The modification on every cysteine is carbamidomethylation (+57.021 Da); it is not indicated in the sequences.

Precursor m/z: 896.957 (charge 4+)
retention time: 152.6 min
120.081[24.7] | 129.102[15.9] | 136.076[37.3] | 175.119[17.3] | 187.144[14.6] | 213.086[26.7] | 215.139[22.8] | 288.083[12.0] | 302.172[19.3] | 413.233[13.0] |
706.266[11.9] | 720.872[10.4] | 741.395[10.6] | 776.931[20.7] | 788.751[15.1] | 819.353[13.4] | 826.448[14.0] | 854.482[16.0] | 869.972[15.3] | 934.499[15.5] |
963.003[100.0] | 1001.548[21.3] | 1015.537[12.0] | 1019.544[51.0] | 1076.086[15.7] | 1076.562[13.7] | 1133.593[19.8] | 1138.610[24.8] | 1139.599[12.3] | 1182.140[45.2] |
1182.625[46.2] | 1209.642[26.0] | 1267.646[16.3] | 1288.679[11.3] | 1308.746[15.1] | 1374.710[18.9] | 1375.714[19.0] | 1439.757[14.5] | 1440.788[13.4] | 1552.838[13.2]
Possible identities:
#1 GDDYTATLTLGNPDLIGESVIMVAHFLQSITHR 0.99
Modified residues: none; Calculated monoisotopic mass: 3583.7981 Da; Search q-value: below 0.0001; Source protein: Mitochondrial import receptor subunit TOM40B (Tomm40l, Q9CZR3); Protein positions: 143-175; Organism: Mus musculus
Fragment ions: 175.119 -> y1, 413.233 -> y3, 741.395 -> y6, 854.482 -> y7, 1001.548 -> y8, 1138.610 -> y9, 1209.642 -> y10, 1439.757 -> y12, 1552.838 -> y13, 776.931 -> y13++, 826.448 -> y14++, 869.972 -> y15++, 934.499 -> y16++, 963.003 -> y17++, 1019.544 -> y18++, 1076.086 -> y19++, 1133.593 -> y20++, 1182.140 -> y21++, 1267.646 -> y23++, 1374.710 -> y25++, 288.083 -> b3, 706.266 -> b7-H2O, 819.353 -> b8-H2O, 187.144 -> TL-CO internal, 213.086 -> PD internal, 215.139 -> TL internal, 302.172 -> SIT internal, 120.081 -> imm. F, 136.076 -> imm. Y

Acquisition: Species sampled: Mus musculus. Sample conditions: genotype: wild type; material: bladder; extract: integral membrane fraction (carbonate-extracted); time: adult. Digestion of the proteins employed trypsin.